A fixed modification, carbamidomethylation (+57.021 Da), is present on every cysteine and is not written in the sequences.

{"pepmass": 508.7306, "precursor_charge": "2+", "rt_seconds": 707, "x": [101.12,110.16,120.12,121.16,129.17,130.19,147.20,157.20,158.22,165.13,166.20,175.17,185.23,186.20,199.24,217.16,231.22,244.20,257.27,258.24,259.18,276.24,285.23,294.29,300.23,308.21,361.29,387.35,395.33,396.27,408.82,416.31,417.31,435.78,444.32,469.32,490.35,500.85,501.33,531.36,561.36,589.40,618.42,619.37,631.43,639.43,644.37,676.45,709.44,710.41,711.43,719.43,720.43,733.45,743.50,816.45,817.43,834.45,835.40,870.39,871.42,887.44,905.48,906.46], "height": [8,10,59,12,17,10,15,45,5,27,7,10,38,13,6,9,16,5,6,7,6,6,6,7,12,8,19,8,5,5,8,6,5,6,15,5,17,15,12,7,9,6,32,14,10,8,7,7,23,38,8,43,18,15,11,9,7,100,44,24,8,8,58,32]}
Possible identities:
- FCANETFK, high, 90%
Monoisotopic mass: 1015.4433 Da
Precursor error: +3.3 ppm
Bonds covered: 4 of 7
Protein match: Secreted periplasmic Zn-dependent protease (Nmar_1638, A9A1L9)
Taxon: Nitrosopumilus maritimus
Order not fixed by the main ion series: F1-C2, A3-E5
Peaks accounted for: 870.39 is b7; 709.44 is y6; 361.29 is b3-H2O; 129.17 is y1-H2O; 147.20 is y1; 871.42 is b7+i; 308.21 is b2; 294.29 is y2; 276.24 is y2-H2O; 395.33 is y3

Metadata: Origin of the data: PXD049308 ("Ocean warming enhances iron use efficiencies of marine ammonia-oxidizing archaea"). Sample: Nitrosopumilus maritimus SCM1. Digestion enzyme: trypsin. Which instrument? Orbitrap Fusion. Expect fragment mass errors of up to 0.5 m/z.